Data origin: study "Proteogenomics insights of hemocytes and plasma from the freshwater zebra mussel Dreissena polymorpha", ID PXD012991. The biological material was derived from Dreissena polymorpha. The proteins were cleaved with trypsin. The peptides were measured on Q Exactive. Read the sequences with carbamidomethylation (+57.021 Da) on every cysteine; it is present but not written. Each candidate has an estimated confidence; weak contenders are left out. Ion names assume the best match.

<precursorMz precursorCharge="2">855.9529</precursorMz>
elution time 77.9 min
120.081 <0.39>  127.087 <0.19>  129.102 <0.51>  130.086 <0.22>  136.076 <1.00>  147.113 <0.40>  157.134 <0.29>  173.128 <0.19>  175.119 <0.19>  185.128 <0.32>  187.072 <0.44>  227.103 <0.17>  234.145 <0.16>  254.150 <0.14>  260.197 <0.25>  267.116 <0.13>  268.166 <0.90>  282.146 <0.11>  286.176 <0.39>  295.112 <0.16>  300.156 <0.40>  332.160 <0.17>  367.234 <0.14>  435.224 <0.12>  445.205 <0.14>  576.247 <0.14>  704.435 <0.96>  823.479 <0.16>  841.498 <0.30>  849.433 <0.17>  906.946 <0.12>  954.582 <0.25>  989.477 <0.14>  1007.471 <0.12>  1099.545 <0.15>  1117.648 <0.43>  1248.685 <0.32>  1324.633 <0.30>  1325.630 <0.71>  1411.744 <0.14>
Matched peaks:
- y(1), 147.113
- y(2), 260.197
- y(6), 704.435
- y(7), 841.498
- y(8), 954.582
- y(9), 1117.648
- y(10), 1248.685
- y(11), 1411.744
- b(2), 187.072
- b(3), 300.156
- b(8), 1007.471
- y(1)-H2O, 129.102
- y(1)-NH3, 130.086
- y(7)-H2O, 823.479
- b(3)-H2O, 282.146
- b(4)-H2O, 445.205
- b(5)-H2O, 576.247
- int YM-CO, 267.116
- int YM, 295.112
- int PSF, 332.160
- immonium F, 120.081
- immonium Y, 136.076
Peptide call: EGLYMYLHPSFLLK
ID confidence: 0.99
Formula: C83H123N17O20S
Theoretical neutral mass: 1709.8851 Da
Precursor mass error: +3.6 ppm
Explained intensity: 60%
Cleavages seen: 9 of 13
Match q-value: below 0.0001
Protein match: VWFA domain-containing protein (DPMN_143807, A0A9D4JKC9)
Taxon: Dreissena polymorpha
Observed mass: 1709.891 Da